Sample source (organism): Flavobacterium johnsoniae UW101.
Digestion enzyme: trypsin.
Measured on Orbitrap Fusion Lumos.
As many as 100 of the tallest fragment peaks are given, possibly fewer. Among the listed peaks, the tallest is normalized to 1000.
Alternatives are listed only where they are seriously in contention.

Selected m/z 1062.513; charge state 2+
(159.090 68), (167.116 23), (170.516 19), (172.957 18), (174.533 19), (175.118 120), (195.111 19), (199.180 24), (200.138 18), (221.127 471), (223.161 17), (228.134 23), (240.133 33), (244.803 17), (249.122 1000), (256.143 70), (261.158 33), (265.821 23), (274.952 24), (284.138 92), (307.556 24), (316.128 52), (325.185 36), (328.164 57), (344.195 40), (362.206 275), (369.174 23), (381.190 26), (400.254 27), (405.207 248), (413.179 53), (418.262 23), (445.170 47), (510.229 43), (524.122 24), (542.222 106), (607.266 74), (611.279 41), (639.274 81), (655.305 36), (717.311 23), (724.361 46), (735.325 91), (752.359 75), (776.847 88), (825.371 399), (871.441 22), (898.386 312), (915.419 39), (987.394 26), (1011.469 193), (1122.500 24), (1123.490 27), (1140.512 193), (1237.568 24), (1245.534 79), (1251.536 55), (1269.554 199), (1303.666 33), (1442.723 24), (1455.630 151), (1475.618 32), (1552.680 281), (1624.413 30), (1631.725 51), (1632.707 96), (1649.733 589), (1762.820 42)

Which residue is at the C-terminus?
Arginine (R)

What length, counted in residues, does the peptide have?
It contains 17 residues.

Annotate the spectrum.
y1 = 175.118, y3 = 405.207, y5 = 607.266, y6 = 735.325, y7 = 898.386, y8 = 1011.469, y9 = 1140.512, y10 = 1269.554, y11 = 1455.630, y12 = 1552.680, y12 2+ = 776.847, y13 = 1649.733, y13 2+ = 825.371, y14 = 1762.820, b2 = 249.122, b3 = 362.206, y6-H2O = 717.311, y9-H2O = 1122.500, y9-NH3 = 1123.490, y10-H2O = 1251.536, y13-H2O = 1631.725, y13-NH3 = 1632.707, b3-H2O = 344.195, a2 = 221.127, internal PP-CO = 167.116, internal PP = 195.111, internal PW-CO = 256.143, internal FI = 261.158, internal PW = 284.138, internal WE = 316.128, internal PPW = 381.190, internal PWE = 413.179, internal WEE = 445.170, internal PPWE = 510.229, internal PWEE = 542.222, internal PPWEE = 639.274, internal PWEEI = 655.305, internal PPWEEI = 752.359, imm(W) = 159.090

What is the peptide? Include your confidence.
TFILPPWEEIYQSDTER (firm)